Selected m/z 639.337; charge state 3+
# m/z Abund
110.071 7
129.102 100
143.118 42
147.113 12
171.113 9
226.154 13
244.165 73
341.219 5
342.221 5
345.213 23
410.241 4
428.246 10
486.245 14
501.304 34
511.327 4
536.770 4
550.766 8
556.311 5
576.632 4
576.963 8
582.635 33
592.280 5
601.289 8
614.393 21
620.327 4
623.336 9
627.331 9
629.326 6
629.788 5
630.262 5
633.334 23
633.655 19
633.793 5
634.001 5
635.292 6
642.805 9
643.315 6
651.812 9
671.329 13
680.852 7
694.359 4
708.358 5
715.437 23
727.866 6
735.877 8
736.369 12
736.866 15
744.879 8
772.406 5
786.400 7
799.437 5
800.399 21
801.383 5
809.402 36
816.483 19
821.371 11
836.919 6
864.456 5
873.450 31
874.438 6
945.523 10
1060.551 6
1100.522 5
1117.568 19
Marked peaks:
* 147.113 = y_1 +K
* 244.165 = y_2 +P
* 345.213 = y_3 +T
* 501.304 = y_5 +GV
* 614.393 = y_6 +L
* 715.437 = y_7 +T
* 816.483 = y_8 +T
* 945.523 = y_9 +E
* 1060.551 = y_10 +D
* 1117.568 = y_11 +G
* 623.336 = y_12++ +K
* 680.852 = y_13++ +D
* 744.879 = y_14++ +Q
* 809.402 = y_15++ +E
* 873.450 = y_16++ +K
* 582.635 = y_16+++
* 620.327 = y_17+++ +L
* 171.113 = b_2 +GL
* 428.246 = b_4 +KE
* 556.311 = b_5 +Q
* 671.329 = b_6 +D
* 799.437 = b_7 +K
* 486.245 = b_9++ +GD
* 1100.522 = b_10 +E
* 550.766 = b_10++
* 601.289 = b_11++ +T
* 651.812 = b_12++ +T
* 708.358 = b_13++ +L
* 736.866 = b_14++ +G
* 786.400 = b_15++ +V
* 836.919 = b_16++ +T
* 129.102 = y_1-H2O
* 226.154 = y_2-H2O
* 735.877 = y_14-H2O++
* 736.369 = y_14-NH3++
* 800.399 = y_15-H2O++
* 410.241 = b_4-H2O
* 592.280 = b_11-H2O++
* 642.805 = b_12-H2O++
* 727.866 = b_14-H2O++
* 143.118 = a_2
* 633.334 = precursor-H2O+++
* 633.655 = precursor-NH3+++
Putative IDs:
* GLKEQDKGDETTLGVTPK - 99%
Formula: C81H138N22O31
Calculated mass: 1914.9898 Da
Explained intensity: 86%
Bonds covered: 17 of 17
Measured neutral mass: 1914.989 Da

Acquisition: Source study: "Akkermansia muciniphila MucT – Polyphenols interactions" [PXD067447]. This sample is of Akkermansia muciniphila ATCC BAA-835 origin. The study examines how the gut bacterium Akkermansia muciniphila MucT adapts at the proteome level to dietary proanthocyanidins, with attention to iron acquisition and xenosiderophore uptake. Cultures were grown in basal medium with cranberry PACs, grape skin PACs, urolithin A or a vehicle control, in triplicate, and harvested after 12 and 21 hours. Experimental condition: strain: MucT (ATCC BAA-835); material: cells; medium: basal medium; treatment: vehicle control; time: 21 h. The proteins underwent trypsin digestion. Note that the data were acquired on Orbitrap Exploris 480 with HCD fragmentation.